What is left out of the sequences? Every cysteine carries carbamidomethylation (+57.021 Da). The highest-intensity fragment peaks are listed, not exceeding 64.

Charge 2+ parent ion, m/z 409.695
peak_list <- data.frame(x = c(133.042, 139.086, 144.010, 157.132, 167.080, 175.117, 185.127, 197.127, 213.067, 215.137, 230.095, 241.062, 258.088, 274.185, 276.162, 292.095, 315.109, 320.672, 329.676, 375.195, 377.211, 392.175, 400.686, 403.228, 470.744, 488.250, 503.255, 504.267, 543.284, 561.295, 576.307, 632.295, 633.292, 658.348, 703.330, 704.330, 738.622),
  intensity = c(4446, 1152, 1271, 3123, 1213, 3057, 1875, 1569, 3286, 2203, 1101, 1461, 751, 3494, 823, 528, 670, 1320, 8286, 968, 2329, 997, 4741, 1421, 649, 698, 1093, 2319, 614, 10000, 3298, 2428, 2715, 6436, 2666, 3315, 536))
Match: CPGTEVR
Certainty: 99%
Molecular formula: C32H55N11O12S
Theoretical neutral mass: 817.3752 Da
Matched intensity: 52%
Observed mass: 817.375 Da
Residues whose order the peaks leave open: none
Ions assigned: 133.042 = a1+ | 175.117 = y1+ | 230.095 = a2+ | 258.088 = b2+ | 274.185 = y2+ | 315.109 = b3+ | 320.672 = y6-H2O++ | 329.676 = y6++ | 400.686 = precursor-H2O++ | 403.228 = y3+ | 543.284 = y5-H2O+ | 561.295 = y5+ | 658.348 = y6+

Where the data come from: Cleaved with trypsin. Tandem mass spectra were obtained on Orbitrap Exploris 480 by means of HCD fragmentation.